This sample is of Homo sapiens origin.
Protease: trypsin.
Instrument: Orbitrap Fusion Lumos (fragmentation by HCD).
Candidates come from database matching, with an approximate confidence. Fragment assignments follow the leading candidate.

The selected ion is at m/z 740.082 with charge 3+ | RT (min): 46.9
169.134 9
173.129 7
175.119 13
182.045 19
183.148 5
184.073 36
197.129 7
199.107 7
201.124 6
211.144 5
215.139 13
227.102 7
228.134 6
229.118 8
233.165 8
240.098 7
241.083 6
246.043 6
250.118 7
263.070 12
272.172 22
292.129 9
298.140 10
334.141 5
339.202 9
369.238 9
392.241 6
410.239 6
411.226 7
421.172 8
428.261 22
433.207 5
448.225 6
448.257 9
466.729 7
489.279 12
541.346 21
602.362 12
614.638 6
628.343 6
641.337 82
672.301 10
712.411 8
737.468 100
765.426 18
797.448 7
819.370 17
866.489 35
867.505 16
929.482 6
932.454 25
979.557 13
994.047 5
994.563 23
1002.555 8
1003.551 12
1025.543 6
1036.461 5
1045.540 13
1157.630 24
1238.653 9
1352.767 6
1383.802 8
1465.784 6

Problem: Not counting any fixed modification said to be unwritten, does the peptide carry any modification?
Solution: No, none to report.

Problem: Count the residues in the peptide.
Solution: Number of residues: 19.

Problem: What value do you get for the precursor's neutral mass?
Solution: First m/z − 1.00728, then × 3: 2217.224 Da.

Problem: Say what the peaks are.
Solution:
  175.119 y1
  489.279 y4
  602.362 y5
  765.426 y6
  979.557 y8
  1238.653 y10
  1465.784 y12
  797.448 y13++
  1002.555 y17++
  215.139 b2
  867.505 b8
  1352.767 b12
  994.047 y17-NH3++
  197.129 b2-H2O
  298.140 PEA internal
  411.226 IPEA internal

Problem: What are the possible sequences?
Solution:
* TIPEAIKNLQMLTYLNISR, probability 99%

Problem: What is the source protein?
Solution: Leucine-rich repeat and calponin homology domain-containing protein 2 (LRCH2, Q5VUJ6), residues 148 to 166.

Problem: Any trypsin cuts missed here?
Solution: The chain stayed uncut after K7, which makes 1.

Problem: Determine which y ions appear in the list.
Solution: y1, y4, y5, y6, y8, y10, y12, y13 and y17.

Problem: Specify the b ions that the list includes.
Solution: b2, b8 and b12.